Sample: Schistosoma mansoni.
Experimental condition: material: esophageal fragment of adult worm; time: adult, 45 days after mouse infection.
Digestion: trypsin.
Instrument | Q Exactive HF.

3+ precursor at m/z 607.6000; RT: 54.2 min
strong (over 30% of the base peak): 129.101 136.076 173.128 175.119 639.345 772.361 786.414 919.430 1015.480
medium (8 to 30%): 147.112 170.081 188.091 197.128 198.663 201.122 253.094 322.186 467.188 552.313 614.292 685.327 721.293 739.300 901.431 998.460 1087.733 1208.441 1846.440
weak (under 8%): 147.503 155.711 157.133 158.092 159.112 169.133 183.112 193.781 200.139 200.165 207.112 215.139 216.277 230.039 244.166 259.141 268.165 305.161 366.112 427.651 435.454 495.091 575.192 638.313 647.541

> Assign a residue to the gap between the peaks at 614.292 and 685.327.
Here the gap is 71.035, a match for alanine (A) with its residue mass of 71.037.

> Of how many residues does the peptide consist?
It contains 15 residues.

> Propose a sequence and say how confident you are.
HDVDQSGYFSAYEFR [0.99]

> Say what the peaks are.
136.076 (Y immonium) | 158.092 (y1-NH3) | 175.119 (y1) | 253.094 (b2) | 305.161 (y2-NH3) | 322.186 (y2) | 467.188 (b4) | 614.292 (y4) | 685.327 (y5) | 721.293 (b7-H2O) | 739.300 (b7) | 772.361 (y6) | 919.430 (y7)